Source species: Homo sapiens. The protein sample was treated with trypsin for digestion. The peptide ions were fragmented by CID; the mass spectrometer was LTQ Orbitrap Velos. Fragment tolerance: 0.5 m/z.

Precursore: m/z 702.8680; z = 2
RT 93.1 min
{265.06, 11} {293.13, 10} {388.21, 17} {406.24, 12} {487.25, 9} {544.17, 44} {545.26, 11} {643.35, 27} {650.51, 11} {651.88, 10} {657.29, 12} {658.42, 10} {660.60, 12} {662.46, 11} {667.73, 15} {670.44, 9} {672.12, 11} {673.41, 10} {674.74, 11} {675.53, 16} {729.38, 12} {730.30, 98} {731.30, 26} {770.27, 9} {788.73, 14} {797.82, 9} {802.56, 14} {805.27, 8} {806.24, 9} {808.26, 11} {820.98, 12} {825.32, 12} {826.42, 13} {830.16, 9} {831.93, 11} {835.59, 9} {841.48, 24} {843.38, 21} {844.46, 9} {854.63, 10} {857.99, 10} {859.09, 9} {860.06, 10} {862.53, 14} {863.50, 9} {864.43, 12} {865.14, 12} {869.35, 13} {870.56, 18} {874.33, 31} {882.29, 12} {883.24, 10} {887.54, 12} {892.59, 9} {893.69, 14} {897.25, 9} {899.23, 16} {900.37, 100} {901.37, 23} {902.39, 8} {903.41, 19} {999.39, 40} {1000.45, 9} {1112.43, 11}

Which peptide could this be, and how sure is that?
EYIVGLSVETER(+10), firm

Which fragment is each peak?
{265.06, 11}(a2+) {293.13, 10}(b2+) {388.21, 17}(b3-H2O+) {406.24, 12}(b3+) {487.25, 9}(b4-H2O+) {544.17, 44}(y4+) {545.26, 11}(y4+ iso1) {643.35, 27}(y5+) {650.51, 11}(?) {651.88, 10}(?) {657.29, 12}(b6-H2O+) {658.42, 10}(?) {660.60, 12}(?) {662.46, 11}(?) {667.73, 15}(?) {670.44, 9}(?) {672.12, 11}(?) {673.41, 10}(?) {674.74, 11}(?) {675.53, 16}(?) {729.38, 12}(?) {730.30, 98}(y6+) {731.30, 26}(y6+ iso1) {770.27, 9}(?) {788.73, 14}(?) {797.82, 9}(?) {802.56, 14}(?) {805.27, 8}(?) {806.24, 9}(?) {808.26, 11}(?) {820.98, 12}(?) {825.32, 12}(?) {826.42, 13}(?) {830.16, 9}(?) {831.93, 11}(?) {835.59, 9}(?) {841.48, 24}(?) {843.38, 21}(y7+) {844.46, 9}(y7+ iso1) {854.63, 10}(?) {857.99, 10}(?) {859.09, 9}(?) {860.06, 10}(?) {862.53, 14}(?) {863.50, 9}(?) {864.43, 12}(?) {865.14, 12}(?) {869.35, 13}(?) {870.56, 18}(?) {874.33, 31}(?) {882.29, 12}(?) {883.24, 10}(?) {887.54, 12}(?) {892.59, 9}(?) {893.69, 14}(?) {897.25, 9}(?) {899.23, 16}(?) {900.37, 100}(y8+) {901.37, 23}(y8+ iso1) {902.39, 8}(?) {903.41, 19}(?) {999.39, 40}(y9+) {1000.45, 9}(y9+ iso1) {1112.43, 11}(y10+)

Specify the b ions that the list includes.
b2 and b3.